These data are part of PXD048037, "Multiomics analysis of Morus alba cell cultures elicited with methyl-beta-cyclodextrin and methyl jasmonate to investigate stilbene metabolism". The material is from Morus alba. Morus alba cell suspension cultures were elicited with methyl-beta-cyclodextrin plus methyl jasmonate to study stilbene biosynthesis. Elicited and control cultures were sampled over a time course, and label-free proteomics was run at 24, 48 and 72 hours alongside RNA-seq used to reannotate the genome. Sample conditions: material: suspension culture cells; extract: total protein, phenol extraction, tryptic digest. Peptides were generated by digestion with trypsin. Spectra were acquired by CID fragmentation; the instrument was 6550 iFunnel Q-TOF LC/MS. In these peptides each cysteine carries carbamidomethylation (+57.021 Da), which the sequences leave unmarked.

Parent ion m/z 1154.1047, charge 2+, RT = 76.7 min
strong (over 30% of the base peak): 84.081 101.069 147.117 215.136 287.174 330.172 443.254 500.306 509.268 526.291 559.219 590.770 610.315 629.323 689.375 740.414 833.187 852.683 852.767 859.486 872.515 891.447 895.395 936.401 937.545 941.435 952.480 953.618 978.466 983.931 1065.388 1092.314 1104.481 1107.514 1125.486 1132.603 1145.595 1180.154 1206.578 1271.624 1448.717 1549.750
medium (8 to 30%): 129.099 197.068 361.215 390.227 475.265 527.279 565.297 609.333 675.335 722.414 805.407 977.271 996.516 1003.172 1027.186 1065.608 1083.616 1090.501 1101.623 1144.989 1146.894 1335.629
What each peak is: 84.081: imm(K-17); 1107.514: y10; 215.136: b2; 1145.595: prec-17^2+; 689.375: y6; 1206.578: y11; 859.486: b8; 978.466: y9; 1448.717: y13; 1549.750: y14; 891.447: y8; 526.291: b5-18; 996.516: y18^2+; 1101.623: b10; 1090.501: y10-17; 1083.616: b10-18; 527.279: b5-17; 1335.629: y12
Interpretation: TLTGK[+43.0058]TITLEVESSDTIDNVK
Reliability: 90%
Modified residues: carbamylation on K5
Molecular formula: C97H167N25O39
Error: +4.1 ppm
Cleavages seen: 10 of 20
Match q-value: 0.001
Precursor neutral mass: 2306.195 Da